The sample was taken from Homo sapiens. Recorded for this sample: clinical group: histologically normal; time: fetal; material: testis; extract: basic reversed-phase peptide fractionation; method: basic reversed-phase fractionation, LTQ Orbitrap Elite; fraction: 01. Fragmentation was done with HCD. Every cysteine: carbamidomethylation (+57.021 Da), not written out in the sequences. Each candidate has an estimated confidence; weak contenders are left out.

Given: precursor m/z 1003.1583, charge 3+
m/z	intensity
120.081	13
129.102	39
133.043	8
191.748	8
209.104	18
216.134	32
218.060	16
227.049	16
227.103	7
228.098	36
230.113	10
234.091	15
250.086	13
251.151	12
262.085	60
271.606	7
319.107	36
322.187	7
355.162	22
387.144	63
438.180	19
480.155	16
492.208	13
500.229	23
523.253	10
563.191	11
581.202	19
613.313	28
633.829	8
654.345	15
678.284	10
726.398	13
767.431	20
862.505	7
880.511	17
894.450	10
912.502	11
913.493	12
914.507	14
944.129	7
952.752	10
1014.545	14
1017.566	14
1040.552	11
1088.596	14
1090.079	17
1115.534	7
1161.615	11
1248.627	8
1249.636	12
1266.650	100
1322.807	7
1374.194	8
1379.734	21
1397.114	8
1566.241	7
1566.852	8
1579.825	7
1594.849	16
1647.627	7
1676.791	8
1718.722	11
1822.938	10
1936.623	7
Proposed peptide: TCGFDFTGAVEDISKIPEQSVLLLHAC
Confidence: high, 99%
Mods: only the fixed ones
Elemental formula: C132H207N33O43S2
Monoisotopic mass: 3006.4467 Da
Precursor error: +2.1 ppm
Matched intensity: 62%
Backbone bonds with an ion: 14 of 26
Protein's organism: Homo sapiens
Matched peaks:
120.081	13	imm(F)
129.102	39	?
133.043	8	imm(C(cam))
191.748	8	?
209.104	18	int. HA
216.134	32	int. SK
218.060	16	int. CG
227.049	16	?
227.103	7	int. PE
228.098	36	?
230.113	10	int. TGA
234.091	15	a2
250.086	13	y2
251.151	12	int. LH
262.085	60	b2
271.606	7	?
319.107	36	b3
322.187	7	int. LHA
355.162	22	int. PEQ
387.144	63	y3
438.180	19	?
480.155	16	int. CGFD
492.208	13	?
500.229	23	y4
523.253	10	?
563.191	11	b5-H2O
581.202	19	b5
613.313	28	y5
633.829	8	y11^2
654.345	15	int. PEQSVL
678.284	10	?
726.398	13	y6
767.431	20	?
862.505	7	?
880.511	17	?
894.450	10	?
912.502	11	y8
913.493	12	?
914.507	14	?
944.129	7	?
952.752	10	?
1014.545	14	?
1017.566	14	?
1040.552	11	y9
1088.596	14	?
1090.079	17	y20^2
1115.534	7	?
1161.615	11	?
1248.627	8	y11-H2O
1249.636	12	y11-NH3
1266.650	100	y11
1322.807	7	?
1374.194	8	?
1379.734	21	y12
1397.114	8	?
1566.241	7	?
1566.852	8	?
1579.825	7	?
1594.849	16	y14
1647.627	7	?
1676.791	8	?
1718.722	11	?
1822.938	10	?
1936.623	7	?